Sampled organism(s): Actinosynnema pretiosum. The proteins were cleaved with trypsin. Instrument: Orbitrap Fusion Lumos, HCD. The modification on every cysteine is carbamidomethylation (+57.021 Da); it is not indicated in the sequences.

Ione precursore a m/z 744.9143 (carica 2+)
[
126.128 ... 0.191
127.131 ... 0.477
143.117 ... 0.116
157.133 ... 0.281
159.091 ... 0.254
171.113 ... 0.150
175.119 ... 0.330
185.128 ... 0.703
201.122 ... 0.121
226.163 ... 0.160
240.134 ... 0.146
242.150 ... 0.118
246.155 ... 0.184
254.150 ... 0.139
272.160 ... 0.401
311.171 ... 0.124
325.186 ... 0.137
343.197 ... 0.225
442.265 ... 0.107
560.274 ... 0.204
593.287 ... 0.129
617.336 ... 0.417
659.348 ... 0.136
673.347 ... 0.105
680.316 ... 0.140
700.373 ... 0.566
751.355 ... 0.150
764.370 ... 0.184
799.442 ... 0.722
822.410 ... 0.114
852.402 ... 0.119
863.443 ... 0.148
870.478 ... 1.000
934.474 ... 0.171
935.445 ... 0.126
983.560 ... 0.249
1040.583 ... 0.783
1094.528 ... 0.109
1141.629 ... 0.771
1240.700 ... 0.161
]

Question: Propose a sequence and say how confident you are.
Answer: IAVTGLAVM(ox)GSNLAR (99%)

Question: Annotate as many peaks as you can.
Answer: 157.133 is a2, 175.119 is y1, 185.128 is b2, 242.150 is internal-GLA, 246.155 is y2, 254.150 is internal-AVT-H2O, 272.160 is internal-AVT, 343.197 is internal-TGLA, 442.265 is b5, 617.336 is y6, 700.373 is y7-CH4SO, 764.370 is y7, 799.442 is y8-CH4SO, 863.443 is y8, 870.478 is y9-CH4SO, 934.474 is y9, 983.560 is y10-CH4SO, 1040.583 is y11-CH4SO, 1141.629 is y12-CH4SO, 1240.700 is y13-CH4SO

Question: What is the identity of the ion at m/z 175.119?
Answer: The peak at m/z 175.119 is y1: the last residue (R), charge 1+.